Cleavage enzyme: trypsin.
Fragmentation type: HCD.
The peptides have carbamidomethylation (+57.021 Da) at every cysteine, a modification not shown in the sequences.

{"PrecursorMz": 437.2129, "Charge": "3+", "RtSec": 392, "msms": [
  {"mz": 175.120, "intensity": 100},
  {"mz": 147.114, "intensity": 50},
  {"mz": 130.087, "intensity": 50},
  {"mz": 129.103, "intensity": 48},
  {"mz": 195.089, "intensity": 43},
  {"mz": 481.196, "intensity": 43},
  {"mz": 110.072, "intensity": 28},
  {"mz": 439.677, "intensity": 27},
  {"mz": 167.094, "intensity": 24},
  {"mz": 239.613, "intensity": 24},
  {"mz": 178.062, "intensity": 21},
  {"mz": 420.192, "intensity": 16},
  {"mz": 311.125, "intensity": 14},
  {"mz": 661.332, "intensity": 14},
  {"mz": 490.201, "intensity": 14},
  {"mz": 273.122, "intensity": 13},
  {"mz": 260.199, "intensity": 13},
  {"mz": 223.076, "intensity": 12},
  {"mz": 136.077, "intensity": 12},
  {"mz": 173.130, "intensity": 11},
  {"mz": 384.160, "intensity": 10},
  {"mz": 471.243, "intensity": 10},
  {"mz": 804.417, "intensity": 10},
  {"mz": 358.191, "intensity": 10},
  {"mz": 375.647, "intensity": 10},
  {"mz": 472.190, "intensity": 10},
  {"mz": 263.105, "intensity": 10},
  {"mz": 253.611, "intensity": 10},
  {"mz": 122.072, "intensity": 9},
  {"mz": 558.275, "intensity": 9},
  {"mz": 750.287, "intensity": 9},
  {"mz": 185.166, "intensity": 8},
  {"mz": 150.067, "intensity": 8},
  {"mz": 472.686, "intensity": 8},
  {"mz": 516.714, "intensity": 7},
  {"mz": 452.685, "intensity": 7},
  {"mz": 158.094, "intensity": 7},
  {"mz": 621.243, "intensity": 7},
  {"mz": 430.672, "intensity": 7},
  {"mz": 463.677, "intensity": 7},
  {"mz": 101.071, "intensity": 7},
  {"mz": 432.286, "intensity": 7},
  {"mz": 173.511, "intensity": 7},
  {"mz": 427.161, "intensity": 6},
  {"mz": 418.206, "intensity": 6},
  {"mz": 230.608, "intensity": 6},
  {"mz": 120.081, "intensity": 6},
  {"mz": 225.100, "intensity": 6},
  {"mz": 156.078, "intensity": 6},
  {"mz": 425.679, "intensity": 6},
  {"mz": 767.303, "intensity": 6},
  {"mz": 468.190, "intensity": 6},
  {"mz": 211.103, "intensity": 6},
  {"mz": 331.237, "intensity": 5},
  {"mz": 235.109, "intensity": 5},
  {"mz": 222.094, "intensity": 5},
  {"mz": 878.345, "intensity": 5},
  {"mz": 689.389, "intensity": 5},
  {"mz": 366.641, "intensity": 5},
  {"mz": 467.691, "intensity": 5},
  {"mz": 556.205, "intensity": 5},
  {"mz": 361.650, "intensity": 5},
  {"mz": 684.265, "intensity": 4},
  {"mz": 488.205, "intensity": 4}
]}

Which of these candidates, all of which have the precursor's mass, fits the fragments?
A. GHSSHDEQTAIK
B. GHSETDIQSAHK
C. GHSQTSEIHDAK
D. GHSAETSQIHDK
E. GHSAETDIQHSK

A: GHSSHDEQTAIK.

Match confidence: almost certain
Peaks accounted for:
* 147.11 = y1
* 130.09 = y1-17
* 129.10 = y1-18
* 195.09 = b2
* 481.20 = b9-18^2
* 110.07 = Imm-H
* 439.68 = b8^2
* 167.09 = a2
* 311.13 = b6^2
* 490.20 = b9^2
* 260.20 = y2
* 471.24 = y8^2
* 804.42 = y7
* 375.65 = b7^2
* 253.61 = b5^2
* 558.28 = y10^2
* 750.29 = b7
* 516.71 = b10-18^2
* 621.24 = b6
* 430.67 = b8-18^2
* 101.07 = Imm-Q
* 432.29 = y4
* 427.16 = int. SSHD
* 418.21 = y11^3
* 225.10 = int. HS
* 331.24 = y3
* 878.35 = b8
* 689.39 = y6
* 366.64 = b7-18^2
* 488.21 = b5-18